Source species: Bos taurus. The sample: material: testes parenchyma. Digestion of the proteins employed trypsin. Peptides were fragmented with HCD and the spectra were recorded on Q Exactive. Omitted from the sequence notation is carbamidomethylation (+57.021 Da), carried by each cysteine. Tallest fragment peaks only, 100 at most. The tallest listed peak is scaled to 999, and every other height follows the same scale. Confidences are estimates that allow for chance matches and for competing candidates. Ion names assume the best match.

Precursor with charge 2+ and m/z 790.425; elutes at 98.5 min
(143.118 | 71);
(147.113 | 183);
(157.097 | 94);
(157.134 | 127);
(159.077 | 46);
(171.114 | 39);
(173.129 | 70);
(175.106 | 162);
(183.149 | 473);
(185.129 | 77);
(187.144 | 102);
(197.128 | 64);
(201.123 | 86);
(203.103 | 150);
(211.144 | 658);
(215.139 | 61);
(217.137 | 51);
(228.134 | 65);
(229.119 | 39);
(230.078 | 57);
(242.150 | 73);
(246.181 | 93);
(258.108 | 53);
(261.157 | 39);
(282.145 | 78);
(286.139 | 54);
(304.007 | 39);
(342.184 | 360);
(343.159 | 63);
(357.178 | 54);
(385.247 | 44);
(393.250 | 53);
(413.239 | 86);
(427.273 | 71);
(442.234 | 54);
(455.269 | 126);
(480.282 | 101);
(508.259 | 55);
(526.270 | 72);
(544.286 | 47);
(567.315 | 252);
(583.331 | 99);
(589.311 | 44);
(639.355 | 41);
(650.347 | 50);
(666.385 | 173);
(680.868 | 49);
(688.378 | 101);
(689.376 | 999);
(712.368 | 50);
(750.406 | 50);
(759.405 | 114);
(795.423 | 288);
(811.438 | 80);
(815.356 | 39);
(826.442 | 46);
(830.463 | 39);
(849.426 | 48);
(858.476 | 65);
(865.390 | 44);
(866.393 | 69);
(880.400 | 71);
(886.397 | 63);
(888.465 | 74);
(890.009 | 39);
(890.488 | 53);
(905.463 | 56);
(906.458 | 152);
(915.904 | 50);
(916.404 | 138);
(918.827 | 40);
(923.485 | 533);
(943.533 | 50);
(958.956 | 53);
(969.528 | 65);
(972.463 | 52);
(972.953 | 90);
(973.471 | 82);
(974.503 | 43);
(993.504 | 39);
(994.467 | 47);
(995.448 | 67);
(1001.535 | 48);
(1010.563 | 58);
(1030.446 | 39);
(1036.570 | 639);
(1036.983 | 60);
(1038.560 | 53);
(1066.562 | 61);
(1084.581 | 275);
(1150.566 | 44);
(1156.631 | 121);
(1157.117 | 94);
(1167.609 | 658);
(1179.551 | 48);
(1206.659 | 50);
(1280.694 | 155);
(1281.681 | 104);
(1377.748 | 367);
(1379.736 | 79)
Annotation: 147.11 = y1 +K; 246.18 = y2 +V; 393.25 = y3 +F; 480.28 = y4 +S; 567.32 = y5 +S; 666.39 = y6 +V; 795.42 = y7 +E; 923.49 = y8 +Q; 1036.57 = y9 +L; 1167.61 = y10 +M; 1280.69 = y11 +L; 1377.75 = y12 +P; 689.38 = y12++; 203.10 = b2 +TT; 413.24 = b4 +PL; 906.46 = y8-NH3; 680.87 = y12-NH3++; 282.15 = b3-H2O; 526.27 = b5-H2O; 639.36 = b6-H2O; 175.11 = a2; 385.25 = a4; 183.15 = internal PL-CO; 201.12 = internal EV-CO; 211.14 = internal PL; 229.12 = internal EV; 242.15 = internal LQ; 258.11 = internal QE; 342.18 = internal PLM; 357.18 = internal QEV; 455.27 = internal PLML; 583.33 = internal PLMLQ; 712.37 = internal PLMLQE
Best match: TTPLMLQEVSSFVK - 99%
Modified residues: none
Formula: C71H118N16O22S
Monoisotopic mass: 1578.8327 Da
Measured neutral mass: 1578.835 Da
Order not fixed by the main ion series: none